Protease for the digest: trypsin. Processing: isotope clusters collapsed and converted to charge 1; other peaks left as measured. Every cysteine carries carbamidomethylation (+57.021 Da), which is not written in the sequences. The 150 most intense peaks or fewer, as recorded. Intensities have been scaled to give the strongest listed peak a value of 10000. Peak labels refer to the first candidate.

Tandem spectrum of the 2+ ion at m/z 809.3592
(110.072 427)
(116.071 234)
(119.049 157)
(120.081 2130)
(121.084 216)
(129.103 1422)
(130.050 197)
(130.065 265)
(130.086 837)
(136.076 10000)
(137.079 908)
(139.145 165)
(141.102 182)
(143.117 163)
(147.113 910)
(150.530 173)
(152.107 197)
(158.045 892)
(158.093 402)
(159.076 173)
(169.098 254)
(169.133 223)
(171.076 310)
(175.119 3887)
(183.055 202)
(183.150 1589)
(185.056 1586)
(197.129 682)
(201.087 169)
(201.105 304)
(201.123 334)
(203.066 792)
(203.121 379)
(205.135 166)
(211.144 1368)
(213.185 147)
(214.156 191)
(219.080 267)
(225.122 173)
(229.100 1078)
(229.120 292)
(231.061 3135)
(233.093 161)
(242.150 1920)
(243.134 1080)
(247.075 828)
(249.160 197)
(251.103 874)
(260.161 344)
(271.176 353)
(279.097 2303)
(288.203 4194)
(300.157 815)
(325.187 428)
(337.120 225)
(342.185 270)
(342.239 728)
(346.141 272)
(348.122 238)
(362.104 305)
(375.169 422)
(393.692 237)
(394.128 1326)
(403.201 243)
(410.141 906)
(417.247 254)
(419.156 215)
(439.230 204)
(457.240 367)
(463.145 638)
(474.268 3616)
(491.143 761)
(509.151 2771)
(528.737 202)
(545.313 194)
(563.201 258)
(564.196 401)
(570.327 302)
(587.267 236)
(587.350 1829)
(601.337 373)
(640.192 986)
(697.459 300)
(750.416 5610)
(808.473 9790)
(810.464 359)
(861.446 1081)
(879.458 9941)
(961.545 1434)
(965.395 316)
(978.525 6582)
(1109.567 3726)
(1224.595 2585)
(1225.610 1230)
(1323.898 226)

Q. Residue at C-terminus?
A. R, arginine.

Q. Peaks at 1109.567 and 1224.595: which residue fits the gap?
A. Difference 115.028, in line with aspartate (D) (residue mass 115.027).

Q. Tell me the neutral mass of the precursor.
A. Neutral mass = 2 × (m/z − 1.00728) = 1616.704 Da.

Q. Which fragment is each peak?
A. {"136.076": "Y immonium", "879.458": "y7", "978.525": "y8", "750.416": "y6", "288.203": "y2", "175.119": "y1", "1109.567": "y9", "474.268": "y4", "231.061": "b2", "509.151": "b4", "1224.595": "y10", "279.097": "internal DY", "587.350": "y5", "394.128": "b3", "861.446": "y7-H2O", "243.134": "internal EL", "640.192": "b5", "137.079": "Y immonium 13C", "410.141": "internal YDM", "251.103": "internal DY-CO", "247.075": "internal DM", "300.157": "internal LGE", "203.066": "a2", "491.143": "b4-H2O", "158.093": "y1-NH3", "457.240": "y4-NH3", "271.176": "y2-NH3", "201.123": "internal VE-CO", "570.327": "y5-NH3", "229.120": "internal VE", "346.141": "internal DMV", "219.080": "internal DM-CO", "417.247": "y3", "225.122": "internal EL-H2O"}

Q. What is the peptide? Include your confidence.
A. N(+0.98)DYDMVEYLGELR (firm, 99%)

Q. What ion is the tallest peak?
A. Identity of m/z 136.076: Y immonium - the immonium ion of tyrosine.

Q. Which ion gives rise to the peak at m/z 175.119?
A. m/z 175.119: y1, the last residue (R), charge 1+.